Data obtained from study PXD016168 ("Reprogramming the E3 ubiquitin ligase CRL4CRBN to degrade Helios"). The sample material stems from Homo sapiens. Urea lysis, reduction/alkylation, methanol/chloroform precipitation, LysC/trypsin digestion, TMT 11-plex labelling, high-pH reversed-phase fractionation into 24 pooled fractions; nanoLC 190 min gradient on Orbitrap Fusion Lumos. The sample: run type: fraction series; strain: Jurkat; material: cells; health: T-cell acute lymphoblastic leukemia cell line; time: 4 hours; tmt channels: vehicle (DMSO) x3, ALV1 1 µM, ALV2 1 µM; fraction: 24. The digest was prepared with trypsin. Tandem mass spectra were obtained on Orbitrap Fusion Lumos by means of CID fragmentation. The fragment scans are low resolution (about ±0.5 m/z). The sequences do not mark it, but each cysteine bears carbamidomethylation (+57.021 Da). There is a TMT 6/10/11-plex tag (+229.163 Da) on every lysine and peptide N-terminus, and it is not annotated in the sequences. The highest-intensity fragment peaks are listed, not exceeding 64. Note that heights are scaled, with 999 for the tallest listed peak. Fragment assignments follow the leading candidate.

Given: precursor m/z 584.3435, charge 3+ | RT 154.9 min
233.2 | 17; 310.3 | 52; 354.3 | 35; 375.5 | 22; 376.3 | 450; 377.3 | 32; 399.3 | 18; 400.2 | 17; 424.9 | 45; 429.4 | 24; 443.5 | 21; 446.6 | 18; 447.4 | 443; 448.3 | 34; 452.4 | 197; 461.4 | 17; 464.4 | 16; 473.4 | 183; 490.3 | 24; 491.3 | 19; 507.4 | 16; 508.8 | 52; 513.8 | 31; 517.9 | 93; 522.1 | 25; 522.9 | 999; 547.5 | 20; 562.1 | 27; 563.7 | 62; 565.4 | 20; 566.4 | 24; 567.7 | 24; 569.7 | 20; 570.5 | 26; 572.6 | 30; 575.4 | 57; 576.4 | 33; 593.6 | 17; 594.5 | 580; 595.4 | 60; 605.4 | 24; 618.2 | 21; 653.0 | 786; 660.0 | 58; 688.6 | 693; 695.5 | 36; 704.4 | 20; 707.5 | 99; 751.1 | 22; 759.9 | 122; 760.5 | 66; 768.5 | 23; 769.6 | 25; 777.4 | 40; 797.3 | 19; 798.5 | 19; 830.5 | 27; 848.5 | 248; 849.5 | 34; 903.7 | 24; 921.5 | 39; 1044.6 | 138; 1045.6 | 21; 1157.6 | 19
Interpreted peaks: 522.9: b8(2+), 653.0: b10(2+), 594.5: y3, 376.3: y1, 447.4: y2, 848.5: b6, 452.4: y6(2+), 473.4: b7(2+), 1044.6: b8, 707.5: y4, 595.4: y3 isotope, 424.9: b6(2+), 777.4: b5, 354.3: y4(2+), 849.5: b6 isotope, 448.3: y2 isotope, 513.8: b8-18(2+), 830.5: b6-18, 570.5: b9-18(2+), 490.3: b2, 903.7: y6, 429.4: y2-18, 1045.6: b8 isotope
Likeliest peptide: M(ox)ISAEAPVLFAK (high, 99%)
Modifications: oxidation on M1
Calculated mass: 1750.0105 Da
Mass error: -1.0 ppm
Explained intensity: 70%
Cleavages seen: 8 of 11
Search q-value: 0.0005
Protein match: Nuclear transcription factor Y subunit gamma (NFYC, Q13952)
Organism: Homo sapiens